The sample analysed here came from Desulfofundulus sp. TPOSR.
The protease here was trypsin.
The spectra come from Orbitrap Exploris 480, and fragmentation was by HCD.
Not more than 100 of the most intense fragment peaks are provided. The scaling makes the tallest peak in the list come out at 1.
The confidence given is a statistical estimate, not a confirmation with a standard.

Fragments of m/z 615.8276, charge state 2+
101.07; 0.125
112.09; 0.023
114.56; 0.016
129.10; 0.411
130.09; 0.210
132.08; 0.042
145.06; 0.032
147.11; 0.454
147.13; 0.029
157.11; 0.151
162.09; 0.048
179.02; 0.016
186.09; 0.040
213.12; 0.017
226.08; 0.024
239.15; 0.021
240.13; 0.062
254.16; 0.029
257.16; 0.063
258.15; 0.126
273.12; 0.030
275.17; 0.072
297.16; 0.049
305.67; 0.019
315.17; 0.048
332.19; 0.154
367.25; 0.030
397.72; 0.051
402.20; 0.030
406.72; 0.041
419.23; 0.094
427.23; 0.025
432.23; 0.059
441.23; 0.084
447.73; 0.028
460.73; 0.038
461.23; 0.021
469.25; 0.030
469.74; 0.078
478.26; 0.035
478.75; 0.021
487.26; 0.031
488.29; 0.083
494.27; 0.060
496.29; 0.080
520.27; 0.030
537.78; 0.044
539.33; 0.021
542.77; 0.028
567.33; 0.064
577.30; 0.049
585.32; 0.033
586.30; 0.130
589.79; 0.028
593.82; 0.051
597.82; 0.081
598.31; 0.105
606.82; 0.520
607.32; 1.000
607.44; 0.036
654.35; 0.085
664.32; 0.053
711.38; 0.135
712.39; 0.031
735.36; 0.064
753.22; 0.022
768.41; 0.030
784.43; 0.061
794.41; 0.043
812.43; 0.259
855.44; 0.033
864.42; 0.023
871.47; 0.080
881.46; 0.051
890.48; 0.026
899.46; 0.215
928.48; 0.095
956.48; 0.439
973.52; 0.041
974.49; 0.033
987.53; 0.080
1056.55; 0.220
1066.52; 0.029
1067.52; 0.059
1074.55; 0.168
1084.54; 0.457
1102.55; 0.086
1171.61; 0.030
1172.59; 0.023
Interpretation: RPLEASGTSGQK [99%]
Modifications: none
Share of listed intensity explained: 77%
Bond coverage: 11 of 11
Ion assignments: {"y1": 147.11, "y2": 275.17, "y3": 332.19, "y4": 419.23, "y5": 520.27, "y6": 577.30, "y7": 664.32, "y8": 735.36, "y9": 864.42, "y11": 1074.55, "y11^2+": 537.78, "b2": 254.16, "b3": 367.25, "b4": 496.29, "b5": 567.33, "b6": 654.35, "b7": 711.38, "b8": 812.43, "b8^2+": 406.72, "b9": 899.46, "b10": 956.48, "b10^2+": 478.75, "b11": 1084.54, "b11^2+": 542.77, "y1-H2O": 129.10, "y1-NH3": 130.09, "y2-H2O": 257.16, "y2-NH3": 258.15, "y3-NH3": 315.17, "y4-NH3": 402.20, "y11-H2O": 1056.55, "b8-H2O": 794.41, "b8-H2O^2+": 397.72, "b9-H2O": 881.46, "b9-H2O^2+": 441.23, "b10-H2O^2+": 469.74, "b11-H2O": 1066.52, "b11-NH3": 1067.52, "a5": 539.33, "a8": 784.43, "a9": 871.47, "p-H2O^2+": 606.82, "p-NH3^2+": 607.32, "internal-SG": 145.06, "internal-GQ": 186.09, "internal-SGQ": 273.12, "immonium Q": 101.07, "immonium R-NH3": 112.09}